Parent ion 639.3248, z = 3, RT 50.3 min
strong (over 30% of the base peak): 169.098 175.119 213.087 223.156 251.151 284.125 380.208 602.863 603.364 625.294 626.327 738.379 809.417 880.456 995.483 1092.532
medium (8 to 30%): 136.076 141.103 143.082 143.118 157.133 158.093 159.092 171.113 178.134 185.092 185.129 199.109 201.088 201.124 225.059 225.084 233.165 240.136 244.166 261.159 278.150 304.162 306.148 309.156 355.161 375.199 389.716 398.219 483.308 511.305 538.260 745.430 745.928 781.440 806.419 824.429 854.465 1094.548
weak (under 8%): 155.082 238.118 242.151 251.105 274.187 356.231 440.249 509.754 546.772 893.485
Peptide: HIFIDPTPDAALSYAER
Match confidence: very high, 99%
Formula: C87H130N22O27; Theoretical neutral mass: 1914.9476 Da; Precursor mass error: +2.6 ppm; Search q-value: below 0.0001; Stretches of unproven order: H1-I2, P6-T7
Assignments: 175.119 -> y1; 304.162 -> y2; 375.199 -> y3; 538.260 -> y4; 625.294 -> y5; 738.379 -> y6; 809.417 -> y7; 880.456 -> y8; 995.483 -> y9; 1092.532 -> y10; 546.772 -> y10(2+); 251.151 -> b2; 398.219 -> b3; 511.305 -> b4; 626.327 -> b5; 824.429 -> b7; 158.093 -> y1-NH3; 380.208 -> b3-H2O; 806.419 -> b7-H2O; 509.754 -> b9-H2O(2+); 223.156 -> a2; 483.308 -> a4; 143.082 -> internal AA; 157.133 -> internal AL-CO; 171.113 -> internal PT-CO; 185.092 -> internal DP-CO; 185.129 -> internal AL; 199.109 -> internal PT; 201.088 -> internal AE; 201.124 -> internal LS; 213.087 -> internal DP; 233.165 -> internal IF-CO; 251.105 -> internal SY; 261.159 -> internal IF; 284.125 -> internal PDA; 355.161 -> internal PDAA; 136.076 -> immonium Y

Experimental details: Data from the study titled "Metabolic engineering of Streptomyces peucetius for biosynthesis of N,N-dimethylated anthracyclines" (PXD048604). The sample was sourced from Streptomyces peucetius subsp. caesius. For digestion, trypsin was used. Instrument: Q Exactive HF, HCD.